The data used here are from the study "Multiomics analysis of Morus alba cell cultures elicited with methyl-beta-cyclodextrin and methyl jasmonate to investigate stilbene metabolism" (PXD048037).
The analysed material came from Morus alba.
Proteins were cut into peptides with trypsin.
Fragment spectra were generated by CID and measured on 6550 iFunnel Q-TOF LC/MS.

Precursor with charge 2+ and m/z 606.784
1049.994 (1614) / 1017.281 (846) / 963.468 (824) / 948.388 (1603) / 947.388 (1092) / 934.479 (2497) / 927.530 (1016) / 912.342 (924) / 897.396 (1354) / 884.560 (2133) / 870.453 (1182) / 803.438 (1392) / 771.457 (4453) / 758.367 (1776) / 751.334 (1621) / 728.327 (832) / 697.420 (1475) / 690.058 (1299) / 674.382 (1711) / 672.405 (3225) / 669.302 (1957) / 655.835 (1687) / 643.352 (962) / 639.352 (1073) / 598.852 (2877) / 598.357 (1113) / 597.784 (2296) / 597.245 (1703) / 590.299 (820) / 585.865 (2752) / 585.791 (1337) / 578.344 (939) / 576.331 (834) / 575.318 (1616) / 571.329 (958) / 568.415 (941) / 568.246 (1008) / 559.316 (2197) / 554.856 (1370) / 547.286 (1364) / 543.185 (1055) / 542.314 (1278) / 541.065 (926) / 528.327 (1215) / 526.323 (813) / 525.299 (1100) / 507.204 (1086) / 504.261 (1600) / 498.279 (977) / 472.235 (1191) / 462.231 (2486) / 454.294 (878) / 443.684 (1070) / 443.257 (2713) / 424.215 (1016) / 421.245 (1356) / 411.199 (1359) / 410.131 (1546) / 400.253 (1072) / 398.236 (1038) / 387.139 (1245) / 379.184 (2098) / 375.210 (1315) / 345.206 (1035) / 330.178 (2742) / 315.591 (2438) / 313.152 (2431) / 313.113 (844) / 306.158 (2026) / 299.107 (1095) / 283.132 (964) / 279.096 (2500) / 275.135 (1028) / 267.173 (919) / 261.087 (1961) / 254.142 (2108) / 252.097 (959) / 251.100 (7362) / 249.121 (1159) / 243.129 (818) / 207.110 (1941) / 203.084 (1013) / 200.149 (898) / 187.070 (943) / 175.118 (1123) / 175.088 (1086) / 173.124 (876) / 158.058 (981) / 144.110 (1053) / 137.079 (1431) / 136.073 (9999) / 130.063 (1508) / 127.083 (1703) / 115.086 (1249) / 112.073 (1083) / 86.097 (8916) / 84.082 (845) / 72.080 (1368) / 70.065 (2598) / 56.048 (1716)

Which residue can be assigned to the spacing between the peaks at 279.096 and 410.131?
The gap comes to 131.035. The residue that fits is methionine (M), residue mass 131.040.

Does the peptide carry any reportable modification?
No, none.

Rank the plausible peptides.
DYMEVLSPMK
Chance of being right: 99%
Close rivals: nothing close

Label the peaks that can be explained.
136.073 = imm(Y); 86.097 = imm(L/I); 251.100 = a(2)+; 70.065 = imm(P); 279.096 = b(2)+; 934.479 = y(8)+; 462.231 = y(4)+; 597.784 = prec-H2O++; 261.087 = b(2)-H2O+; 674.382 = y(6)+; 751.334 = b(6)+; 575.318 = y(5)+; 410.131 = b(3)+; 803.438 = y(7)+; 72.080 = imm(V); 375.210 = y(3)+; 84.082 = imm(K-NH3)

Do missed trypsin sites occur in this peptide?
The peptide contains none.